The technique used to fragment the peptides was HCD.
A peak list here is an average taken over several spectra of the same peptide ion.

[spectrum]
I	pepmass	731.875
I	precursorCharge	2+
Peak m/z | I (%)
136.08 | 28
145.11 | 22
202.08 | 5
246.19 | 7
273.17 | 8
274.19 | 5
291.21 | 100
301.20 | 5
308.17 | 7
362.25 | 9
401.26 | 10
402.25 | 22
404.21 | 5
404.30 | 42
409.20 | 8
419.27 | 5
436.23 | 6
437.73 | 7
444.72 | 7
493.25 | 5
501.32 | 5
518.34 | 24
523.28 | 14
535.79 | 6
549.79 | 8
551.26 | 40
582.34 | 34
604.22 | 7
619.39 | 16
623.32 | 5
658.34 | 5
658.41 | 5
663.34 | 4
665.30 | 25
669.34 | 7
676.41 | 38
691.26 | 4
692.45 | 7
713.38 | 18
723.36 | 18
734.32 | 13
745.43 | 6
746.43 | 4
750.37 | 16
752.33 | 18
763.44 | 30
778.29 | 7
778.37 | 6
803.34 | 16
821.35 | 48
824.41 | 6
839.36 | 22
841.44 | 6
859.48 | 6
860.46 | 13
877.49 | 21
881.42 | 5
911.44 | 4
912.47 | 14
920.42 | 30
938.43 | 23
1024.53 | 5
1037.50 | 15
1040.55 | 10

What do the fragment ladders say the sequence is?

Precursor record: m/z 731.875 | charge 2+ | neutral mass 1461.735 Da.

y series, C-terminal residue first, counted from water plus a proton (19.018):
y1 291.21: +272.19 = K(+144.10)
y2 419.27: +128.06 = Q
y3 582.34: +163.07 = Y
y4 713.38: +131.04 = M
y5 841.44: +128.06 = Q
y6 912.47: +71.03 = A
From the last y ion up to MH+: 550.27 = unidentified residues

b ladder, starting at 1.007 for a proton, read from the N-terminus:
b1 273.17: +272.16 = Q with the terminal +144.10
b2 404.21: +131.04 = M
b(n) 750.37: +346.16 = unidentified residues
b(n) 881.42: +131.05 = M
Gap from the last b ion to MH+ - H2O: 563.31 = unidentified residues

b 404.21 plus y 912.47 differs from the neutral mass plus two protons by 147.07 = F

Peptide matched to the spectrum: (+144.10)-QMFAQMYQK(+144.10), computed mass 1461.735 Da.

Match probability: 0.99
Assignments:
291.21	y1
419.27	y2
582.34	y3
713.38	y4
841.44	y5
912.47	y6
273.17	b1
404.21	b2
750.37	b5
881.42	b6
274.19	y1-NH3
401.26	y2-H2O
402.25	y2-NH3
824.41	y5-NH3
523.28	a3
723.36	precursor-NH3^2
136.08	immonium Y
145.11	whole tag